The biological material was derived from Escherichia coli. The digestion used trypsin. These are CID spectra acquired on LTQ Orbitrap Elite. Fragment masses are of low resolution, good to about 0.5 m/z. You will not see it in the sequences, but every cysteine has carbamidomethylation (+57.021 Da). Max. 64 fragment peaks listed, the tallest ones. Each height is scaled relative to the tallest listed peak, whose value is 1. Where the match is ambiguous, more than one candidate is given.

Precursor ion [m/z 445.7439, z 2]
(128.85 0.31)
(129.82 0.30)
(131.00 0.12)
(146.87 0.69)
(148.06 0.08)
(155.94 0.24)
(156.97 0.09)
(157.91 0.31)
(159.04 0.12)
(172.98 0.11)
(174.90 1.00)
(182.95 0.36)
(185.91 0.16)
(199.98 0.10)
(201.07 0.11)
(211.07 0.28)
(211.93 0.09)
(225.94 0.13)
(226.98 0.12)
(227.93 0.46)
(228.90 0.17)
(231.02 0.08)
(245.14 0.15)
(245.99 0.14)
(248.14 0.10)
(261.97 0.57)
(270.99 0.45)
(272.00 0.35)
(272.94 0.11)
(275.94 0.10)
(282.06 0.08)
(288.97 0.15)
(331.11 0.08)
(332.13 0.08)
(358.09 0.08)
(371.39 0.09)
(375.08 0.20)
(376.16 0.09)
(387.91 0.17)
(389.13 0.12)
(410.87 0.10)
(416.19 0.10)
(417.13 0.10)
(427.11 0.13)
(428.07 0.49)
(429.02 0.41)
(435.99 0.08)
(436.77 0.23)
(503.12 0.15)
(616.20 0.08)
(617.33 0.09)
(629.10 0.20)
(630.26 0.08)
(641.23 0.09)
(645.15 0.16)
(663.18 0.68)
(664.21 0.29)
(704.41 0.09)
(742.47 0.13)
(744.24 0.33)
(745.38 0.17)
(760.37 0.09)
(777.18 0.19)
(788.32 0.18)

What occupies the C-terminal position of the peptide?
Residue: lysine (K).

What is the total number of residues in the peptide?
Peptide length = 7 residues.

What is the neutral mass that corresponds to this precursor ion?
Neutral mass: 889.473 Da; formula: (m/z − 1.00728) × 2.

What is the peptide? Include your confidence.
LNCKIDK
How sure: almost certain, 99%

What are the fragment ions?
146.87,y_1 +K
261.97,y_2 +D
375.08,y_3 +I
503.12,y_4 +K
663.18,y_5 +C
777.18,y_6 +N
227.93,b_2 +LN
387.91,b_3 +C
629.10,b_5 +KI
744.24,b_6 +D
128.85,y_1-H2O
358.09,y_3-NH3
645.15,y_5-H2O
199.98,a_2
436.77,precursor-H2O(2+)
630.26,b_5 13C
664.21,y_5 13C
745.38,b_6 13C

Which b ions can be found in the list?
b2, b3, b5 and b6.